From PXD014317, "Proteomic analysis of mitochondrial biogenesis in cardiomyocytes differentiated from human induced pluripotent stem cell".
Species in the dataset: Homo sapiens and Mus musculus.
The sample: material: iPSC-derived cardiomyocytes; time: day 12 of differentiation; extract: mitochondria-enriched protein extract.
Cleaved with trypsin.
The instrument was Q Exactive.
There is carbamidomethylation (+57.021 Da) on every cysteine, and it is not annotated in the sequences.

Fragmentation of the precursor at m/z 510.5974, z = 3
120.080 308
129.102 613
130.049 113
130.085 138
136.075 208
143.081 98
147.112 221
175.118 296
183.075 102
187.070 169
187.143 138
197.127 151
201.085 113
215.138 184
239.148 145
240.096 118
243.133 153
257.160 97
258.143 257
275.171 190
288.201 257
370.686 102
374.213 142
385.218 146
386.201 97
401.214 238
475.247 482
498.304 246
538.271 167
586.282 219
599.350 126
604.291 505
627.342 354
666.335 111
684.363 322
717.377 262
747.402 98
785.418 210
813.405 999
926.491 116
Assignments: 120.080 b2-NH3^2+, 129.102 y1-H2O, 130.085 y1-NH3, 147.112 y1, 183.075 internal EA-H2O, 187.070 internal EG, 201.085 internal EA, 215.138 internal EL-CO, 239.148 b2-NH3, 243.133 internal EL, 257.160 y2-H2O, 258.143 y2-NH3, 275.171 y2, 385.218 b3, 386.201 y3-H2O, 475.247 y4, 498.304 b4, 586.282 y5-H2O, 599.350 a5, 604.291 y5, 627.342 b5, 684.363 b6, 717.377 y6, 813.405 b7, 926.491 b8
Peptide: VRELEGELEAEQK - 99%
Mods: none | Molecular formula: C64H108N18O25 | Precursor error: -1.9 ppm | Explained intensity: 73% | Bonds covered: 9 of 12 | Source protein: Myosin-6 (MYH6, P13533) | Location: 1821-1833 | Protein's organism: Homo sapiens | Observed mass: 1528.770 Da | Order taken from the database: V1-E3, A10-E11